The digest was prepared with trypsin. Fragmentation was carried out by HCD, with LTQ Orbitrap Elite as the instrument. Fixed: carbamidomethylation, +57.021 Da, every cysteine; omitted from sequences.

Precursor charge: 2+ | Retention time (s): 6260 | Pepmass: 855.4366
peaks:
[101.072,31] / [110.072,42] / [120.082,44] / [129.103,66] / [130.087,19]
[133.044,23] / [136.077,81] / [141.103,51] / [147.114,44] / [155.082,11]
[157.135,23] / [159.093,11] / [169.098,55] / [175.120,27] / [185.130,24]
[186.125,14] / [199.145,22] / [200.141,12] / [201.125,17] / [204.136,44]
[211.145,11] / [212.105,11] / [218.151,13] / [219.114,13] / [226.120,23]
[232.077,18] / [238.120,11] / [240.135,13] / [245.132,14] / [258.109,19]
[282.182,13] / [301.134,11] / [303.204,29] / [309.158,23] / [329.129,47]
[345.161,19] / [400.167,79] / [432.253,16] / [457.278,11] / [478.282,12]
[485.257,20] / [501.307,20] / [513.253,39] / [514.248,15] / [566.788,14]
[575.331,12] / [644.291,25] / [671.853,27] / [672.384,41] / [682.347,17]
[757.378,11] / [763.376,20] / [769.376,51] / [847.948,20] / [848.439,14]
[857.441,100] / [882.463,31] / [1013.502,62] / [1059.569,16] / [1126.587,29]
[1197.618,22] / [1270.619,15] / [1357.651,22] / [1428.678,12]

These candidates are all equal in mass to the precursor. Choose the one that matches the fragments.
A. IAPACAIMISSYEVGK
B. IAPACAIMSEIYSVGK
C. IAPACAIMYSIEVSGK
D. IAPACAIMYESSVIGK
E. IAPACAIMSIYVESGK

Candidate A: IAPACAIMISSYEVGK.

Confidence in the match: 0.99
Peak assignments: y1-H2O 129.103; y1-NH3 130.087; immonium C(cam) 133.044; immonium Y 136.077; y1 147.114; a2 157.135; b2 185.130; y2-H2O 186.125; y2 204.136; internal APA 240.135; b3 282.182; y3 303.204; internal PAC 329.129; internal CAI 345.161; internal APAC 400.167; y4 432.253; a5 485.257; b5 513.253; internal PACAIM 644.291; y6 682.347; y14 2+ 763.376; y7 769.376; y8 882.463; y9 1013.502; y10 1126.587; y11 1197.618; y12 1357.651; y13 1428.678